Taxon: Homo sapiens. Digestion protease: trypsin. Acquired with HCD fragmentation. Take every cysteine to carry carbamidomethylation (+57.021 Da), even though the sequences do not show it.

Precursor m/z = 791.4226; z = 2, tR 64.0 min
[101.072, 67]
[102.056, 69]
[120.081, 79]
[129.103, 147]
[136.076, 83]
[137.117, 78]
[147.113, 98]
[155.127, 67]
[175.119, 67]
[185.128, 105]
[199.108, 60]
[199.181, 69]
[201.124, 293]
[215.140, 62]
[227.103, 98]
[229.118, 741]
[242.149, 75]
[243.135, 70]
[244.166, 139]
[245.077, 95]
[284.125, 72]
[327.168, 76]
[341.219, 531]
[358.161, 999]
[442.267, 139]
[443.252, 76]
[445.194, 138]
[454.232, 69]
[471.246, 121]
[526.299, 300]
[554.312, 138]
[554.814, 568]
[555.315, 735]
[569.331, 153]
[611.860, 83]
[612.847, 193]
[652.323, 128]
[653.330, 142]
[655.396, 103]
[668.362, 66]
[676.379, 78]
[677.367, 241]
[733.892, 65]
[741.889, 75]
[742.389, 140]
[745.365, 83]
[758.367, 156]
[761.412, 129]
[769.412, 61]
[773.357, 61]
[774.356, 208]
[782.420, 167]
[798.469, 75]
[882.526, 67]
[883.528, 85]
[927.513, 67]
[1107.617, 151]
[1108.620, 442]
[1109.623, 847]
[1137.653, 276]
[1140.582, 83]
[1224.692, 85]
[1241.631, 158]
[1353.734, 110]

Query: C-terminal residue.
Lysine [K].

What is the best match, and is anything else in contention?
* VEESPLEKVETPPK (99%)

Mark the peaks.
| m/z | ion |
|---|---|
| 102.056 | imm(E) |
| 129.103 | y1-H2O+ |
| 147.113 | y1+ |
| 199.108 | internal-TP |
| 201.124 | a2+ |
| 215.140 | internal-LE-CO |
| 229.118 | b2+ |
| 243.135 | internal-LE |
| 244.166 | y2+ |
| 341.219 | y3+ |
| 358.161 | b3+ |
| 442.267 | y4+ |
| 445.194 | b4+ |
| 569.331 | y10++ |
| 612.847 | y11++ |
| 668.362 | y12-H2O++ |
| 677.367 | y12++ |
| 741.889 | y13++ |
| 782.420 | p-H2O++ |
| 798.469 | y7+ |
| 927.513 | y8+ |
| 1137.653 | y10+ |
| 1140.582 | b10+ |
| 1224.692 | y11+ |
| 1241.631 | b11+ |
| 1353.734 | y12+ |